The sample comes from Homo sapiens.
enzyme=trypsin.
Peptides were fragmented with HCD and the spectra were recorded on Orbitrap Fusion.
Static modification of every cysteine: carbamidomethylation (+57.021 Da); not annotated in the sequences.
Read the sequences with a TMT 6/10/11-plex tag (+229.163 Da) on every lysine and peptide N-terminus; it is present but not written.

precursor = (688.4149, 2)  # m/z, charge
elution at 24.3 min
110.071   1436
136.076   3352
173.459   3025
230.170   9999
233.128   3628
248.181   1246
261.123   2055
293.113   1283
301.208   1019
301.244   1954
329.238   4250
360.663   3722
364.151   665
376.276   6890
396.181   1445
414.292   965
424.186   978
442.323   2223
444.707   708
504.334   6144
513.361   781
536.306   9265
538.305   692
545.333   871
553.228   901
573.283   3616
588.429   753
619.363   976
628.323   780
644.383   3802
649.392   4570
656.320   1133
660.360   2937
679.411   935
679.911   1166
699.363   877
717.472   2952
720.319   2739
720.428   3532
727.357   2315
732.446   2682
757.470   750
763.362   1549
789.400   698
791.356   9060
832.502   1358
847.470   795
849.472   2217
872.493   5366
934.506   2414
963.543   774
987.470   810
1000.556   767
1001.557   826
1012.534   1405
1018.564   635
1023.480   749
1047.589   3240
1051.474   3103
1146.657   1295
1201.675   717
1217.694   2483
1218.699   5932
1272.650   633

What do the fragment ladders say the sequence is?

Precursor m/z = 688.4149, charge = 2+, neutral mass = 1374.815 Da.

y ions: C-terminus first, starting mass water plus a proton (19.018):
y1 376.276: +357.258 = K(+229.16)
y2 504.334: +128.058 = Q
y3 619.363: +115.029 = D
y4 732.446: +113.083 = L/I
y5 847.470: +115.024 = D
y6 934.506: +87.036 = S
y7 1047.589: +113.083 = L/I
MH+ - last y ion: 328.23 = V with the terminal +229.16

b series, N-terminal residue first, counted from a proton (1.007):
b1 329.238: +328.231 = V with the terminal +229.16
b2 442.323: +113.085 = L/I
b4 644.383: +202.060 = a gap that could be A + M, or D + S
b5 757.470: +113.087 = L/I
b6 872.493: +115.023 = D
b7 1000.556: +128.063 = Q
Taking water and the last b ion from MH+ leaves 357.26 = K(+229.16)

Peptide matched to the spectrum: VLSDLDQK, computed mass 1374.812 Da. Note that the steps do not separate L from I.

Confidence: secure
Peak assignments: 230.170 (cleaved tag); 301.244 (a1); 329.238 (b1); 376.276 (y1); 442.323 (b2); 504.334 (y2); 619.363 (y3); 644.383 (b4); 679.411 (prec-H2O++); 679.911 (prec-H2O++ isotope); 732.446 (y4); 757.470 (b5); 847.470 (y5); 872.493 (b6); 934.506 (y6); 1000.556 (b7); 1001.557 (b7 isotope); 1047.589 (y7)
Likely co-fragmented peptide: DNNM[Oxidation]APYYEALCK/3 at m/z 688.34, with 536.306 (y2); 573.283 (b3); 649.392 (y3); 720.319 (b4); 720.428 (y4); 791.356 (b5); 849.472 (y5); 1012.534 (y6); 1051.474 (b7); 1272.650 (y8)